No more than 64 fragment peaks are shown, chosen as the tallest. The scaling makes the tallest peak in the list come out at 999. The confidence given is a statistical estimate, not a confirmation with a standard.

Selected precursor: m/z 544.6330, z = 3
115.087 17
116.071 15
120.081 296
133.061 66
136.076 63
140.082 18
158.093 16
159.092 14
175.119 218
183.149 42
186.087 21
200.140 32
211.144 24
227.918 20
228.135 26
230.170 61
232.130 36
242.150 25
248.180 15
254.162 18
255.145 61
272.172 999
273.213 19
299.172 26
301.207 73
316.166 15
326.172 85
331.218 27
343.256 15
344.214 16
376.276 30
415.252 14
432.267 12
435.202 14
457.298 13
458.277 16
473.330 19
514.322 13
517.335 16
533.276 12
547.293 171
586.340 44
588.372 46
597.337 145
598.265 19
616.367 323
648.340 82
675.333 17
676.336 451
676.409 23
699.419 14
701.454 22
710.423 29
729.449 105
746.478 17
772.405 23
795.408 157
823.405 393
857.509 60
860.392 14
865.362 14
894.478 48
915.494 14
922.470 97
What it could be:
* (tmt)-TTDEFVIPLDPR | almost certain
Molecular formula: C71[13C]4H119N16[15N]O23 | Mass error: +0.1 ppm | Share of listed intensity explained: 71% | Protein's organism: Homo sapiens | Residues the ladder does not order: P8-D10
Annotation: 120.08 F immonium, 158.09 y1-17, 175.12 y1, 183.15 internal-IP-28, 211.14 internal-IP, 230.17 tag ion, 254.16 y2-18, 255.15 y2-17, 272.17 y2, 299.17 y5^2, 326.17 internal-PLD, 331.22 b1, 432.27 b2, 547.29 b3, 597.34 y5, 648.34 a4, 676.34 b4, 710.42 y6, 795.41 a5, 823.41 b5, 894.48 a6, 922.47 b6

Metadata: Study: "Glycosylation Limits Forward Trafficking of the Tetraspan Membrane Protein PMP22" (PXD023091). This one is from Homo sapiens. Sample conditions: strain: HEK293; material: cell lysate; treatment: anti-myc co-immunoprecipitation (PMP22 bait); extract: anti-myc immunoprecipitate; method: TMT 6-plex, MudPIT LC-MS/MS. Peptides were produced with trypsin as the protease. Fragmented by HCD.